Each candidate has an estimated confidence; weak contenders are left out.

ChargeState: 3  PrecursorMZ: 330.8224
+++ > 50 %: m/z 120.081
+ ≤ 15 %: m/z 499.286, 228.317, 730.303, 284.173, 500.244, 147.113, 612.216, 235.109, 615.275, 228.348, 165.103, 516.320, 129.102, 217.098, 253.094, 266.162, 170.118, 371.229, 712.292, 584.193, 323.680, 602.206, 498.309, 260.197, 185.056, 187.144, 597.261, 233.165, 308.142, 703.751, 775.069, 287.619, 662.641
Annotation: y1 +K 147.113, y2 +H 284.173, y4 +TD 500.244, y5 +D 615.275, y5(2+) 308.142, y6 +D 730.303, y1-H2O 129.102, y2-H2O 266.162, y5-H2O 597.261, y6-H2O 712.292, a2 233.165, internal DH 253.094, immonium F 120.081
Top candidate: IFDDTDHK, very strong
PTMs: none
Chemical formula: C43H63N11O16
Precursor mass error: -0.1 ppm
Explained intensity: 67%
Bond coverage: 5 of 7
Taxon: Kingella kingae
Residues whose order the peaks leave open: I1-F2, T5-D6

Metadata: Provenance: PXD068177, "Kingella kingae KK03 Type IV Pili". Species: Kingella kingae PYKK081. Pili sheared from plate-grown bacteria, ultracentrifuged and ammonium sulfate precipitated; PreOmics iST in-solution LysC/trypsin digestion; nano UPLC on Orbitrap Exploris 480, data-dependent acquisition; MaxQuant search. Sample conditions: strain: KK03; genotype: wild type; material: purified type IV pili; medium: chocolate agar. Protease: trypsin. Spectrometer: Orbitrap Exploris 480.